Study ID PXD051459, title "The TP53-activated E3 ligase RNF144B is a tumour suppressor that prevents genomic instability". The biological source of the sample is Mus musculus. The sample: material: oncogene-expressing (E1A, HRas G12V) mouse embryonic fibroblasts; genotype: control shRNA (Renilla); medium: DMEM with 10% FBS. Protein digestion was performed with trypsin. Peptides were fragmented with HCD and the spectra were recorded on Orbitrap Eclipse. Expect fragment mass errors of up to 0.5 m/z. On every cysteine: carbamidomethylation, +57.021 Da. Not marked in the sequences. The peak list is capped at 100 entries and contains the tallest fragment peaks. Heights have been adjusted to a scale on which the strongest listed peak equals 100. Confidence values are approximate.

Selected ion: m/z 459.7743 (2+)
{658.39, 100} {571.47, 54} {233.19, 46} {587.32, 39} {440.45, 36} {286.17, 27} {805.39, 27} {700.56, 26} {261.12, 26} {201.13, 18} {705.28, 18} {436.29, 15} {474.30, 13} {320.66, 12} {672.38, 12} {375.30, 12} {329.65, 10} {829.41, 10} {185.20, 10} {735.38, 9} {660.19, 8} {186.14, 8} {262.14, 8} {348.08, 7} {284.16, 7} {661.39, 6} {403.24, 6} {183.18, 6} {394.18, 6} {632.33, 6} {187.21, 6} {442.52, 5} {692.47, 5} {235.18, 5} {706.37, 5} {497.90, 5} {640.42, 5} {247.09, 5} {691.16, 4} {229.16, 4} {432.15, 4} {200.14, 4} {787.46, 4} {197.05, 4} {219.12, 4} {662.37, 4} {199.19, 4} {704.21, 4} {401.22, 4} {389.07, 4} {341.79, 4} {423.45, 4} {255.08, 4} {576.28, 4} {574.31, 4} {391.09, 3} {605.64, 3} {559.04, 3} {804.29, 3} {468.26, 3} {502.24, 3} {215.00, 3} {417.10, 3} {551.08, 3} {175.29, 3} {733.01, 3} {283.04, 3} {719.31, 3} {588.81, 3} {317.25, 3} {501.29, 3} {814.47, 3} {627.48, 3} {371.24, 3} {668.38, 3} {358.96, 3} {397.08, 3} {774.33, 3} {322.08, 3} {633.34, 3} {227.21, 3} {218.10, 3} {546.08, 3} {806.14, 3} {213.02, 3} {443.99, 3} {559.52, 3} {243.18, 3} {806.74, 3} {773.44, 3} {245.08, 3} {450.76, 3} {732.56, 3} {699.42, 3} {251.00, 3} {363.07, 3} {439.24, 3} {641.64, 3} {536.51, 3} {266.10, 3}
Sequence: LFSPVISR
Reliability: 99%
Modifications: none
Molecular formula: C43H71N11O11
Calculated mass: 917.5335 Da
Share of listed intensity explained: 41%
Cleavages seen: 5 of 7
From protein: DENN domain-containing protein 4C (Dennd4c, A6H8H2)
Location: 1219-1226
Order not shown by the fragments: I6-R8
Ion assignments: a2 233.19; b2-H2O 243.18; y2-NH3 245.08; b2 261.12; y5^2+ 286.17; y6-H2O^2+ 320.66; y6^2+ 329.65; y3 375.30; y4 474.30; y5 571.47; y6 658.39; y7-H2O 787.46; y7 805.39